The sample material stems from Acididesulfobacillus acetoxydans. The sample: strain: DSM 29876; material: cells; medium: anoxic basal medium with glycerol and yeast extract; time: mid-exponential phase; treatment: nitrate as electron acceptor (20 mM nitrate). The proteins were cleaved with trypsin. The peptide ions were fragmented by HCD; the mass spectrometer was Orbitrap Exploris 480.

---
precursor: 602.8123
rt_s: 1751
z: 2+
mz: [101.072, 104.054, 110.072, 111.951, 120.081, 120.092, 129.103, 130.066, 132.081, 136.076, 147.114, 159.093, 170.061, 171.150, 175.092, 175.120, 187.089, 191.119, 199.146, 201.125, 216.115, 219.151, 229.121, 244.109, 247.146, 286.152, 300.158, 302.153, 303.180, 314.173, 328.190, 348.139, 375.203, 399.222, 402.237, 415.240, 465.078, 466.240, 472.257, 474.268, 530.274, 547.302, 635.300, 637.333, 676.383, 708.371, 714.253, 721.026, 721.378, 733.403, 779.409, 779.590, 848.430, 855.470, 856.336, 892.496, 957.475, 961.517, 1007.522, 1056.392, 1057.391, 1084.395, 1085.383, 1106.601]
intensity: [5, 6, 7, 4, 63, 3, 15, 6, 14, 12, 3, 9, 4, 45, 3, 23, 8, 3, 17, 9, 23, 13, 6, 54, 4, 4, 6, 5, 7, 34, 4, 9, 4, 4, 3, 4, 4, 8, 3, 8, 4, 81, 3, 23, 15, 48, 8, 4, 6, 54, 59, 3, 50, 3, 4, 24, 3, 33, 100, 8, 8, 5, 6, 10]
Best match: GWLDGPIYQR 0.99
Modifications: none
Chemical formula: C56H81N15O15
Monoisotopic mass: 1203.6037 Da
Mass error: +5.3 ppm
Intensity explained: 30%
Backbone bonds with an ion: 7 of 9
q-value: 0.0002
Source protein: Glycosyl transferase, family 1 (DEACI_0193, A0A8S0XUM2)
Location: 241-250
Neutral mass: 1203.610 Da
Explained peaks: {"101.07": "immonium Q", "136.08": "immonium Y", "159.09": "immonium W", "175.12": "y1", "216.12": "a2", "244.11": "b2", "286.15": "y2-NH3", "303.18": "y2", "466.24": "y3", "472.26": "y8-H2O++", "676.38": "y5", "721.38": "b7-H2O", "733.40": "y6", "848.43": "y7", "961.52": "y8"}
Likely also present: VVDLAAYVAER/2 at m/z 603.33, with b2 199.15, b3 314.17, y3 375.20, y4 474.27, y5 637.33, y6 708.37, y7 779.41, y8 892.50, y9 1007.52